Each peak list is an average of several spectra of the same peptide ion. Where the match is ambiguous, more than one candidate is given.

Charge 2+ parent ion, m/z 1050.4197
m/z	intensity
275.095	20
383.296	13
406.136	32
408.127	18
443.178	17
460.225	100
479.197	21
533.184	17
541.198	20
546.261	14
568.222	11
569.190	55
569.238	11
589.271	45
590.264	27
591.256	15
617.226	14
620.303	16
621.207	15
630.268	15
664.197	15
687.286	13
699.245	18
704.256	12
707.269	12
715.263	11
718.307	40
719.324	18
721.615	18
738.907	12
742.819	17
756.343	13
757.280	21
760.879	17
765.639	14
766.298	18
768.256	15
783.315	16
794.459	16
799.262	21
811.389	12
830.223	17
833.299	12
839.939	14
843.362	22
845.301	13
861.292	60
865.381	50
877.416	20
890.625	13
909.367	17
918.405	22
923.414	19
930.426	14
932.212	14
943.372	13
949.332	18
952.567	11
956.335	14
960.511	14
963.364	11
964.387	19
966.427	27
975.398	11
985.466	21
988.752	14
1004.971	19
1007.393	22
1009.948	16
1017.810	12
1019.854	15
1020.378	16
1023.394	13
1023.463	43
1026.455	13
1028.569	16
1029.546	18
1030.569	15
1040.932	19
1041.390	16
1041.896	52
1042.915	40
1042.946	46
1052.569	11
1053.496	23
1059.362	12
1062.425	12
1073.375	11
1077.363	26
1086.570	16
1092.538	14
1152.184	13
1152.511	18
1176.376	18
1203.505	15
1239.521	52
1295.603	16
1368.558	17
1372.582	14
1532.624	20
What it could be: {"SSC(+57.02)AYYESEGTFEEPMGR": 0.99}
Elemental formula: C88H126N22O34S2; Monoisotopic mass: 2098.8248 Da; Intensity explained: 36%
Peaks accounted for: 406.136 is b4; 460.225 is y4; 541.198 is a5; 568.222 is y10-NH3++; 569.190 is b5; 589.271 is y5; 718.307 is y6; 757.280 is y13-H2O++; 766.298 is y13++; 833.299 is a7; 861.292 is b7; 865.381 is y7; 963.364 is y16++; 966.427 is y8; 1023.463 is y9; 1041.390 is p-H2O++; 1041.896 is p-NH3++; 1059.362 is b9-H2O; 1077.363 is b9; 1152.511 is y10; 1239.521 is y11; 1368.558 is y12

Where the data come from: Sample organism: Zea mays. Dissociation method: CID.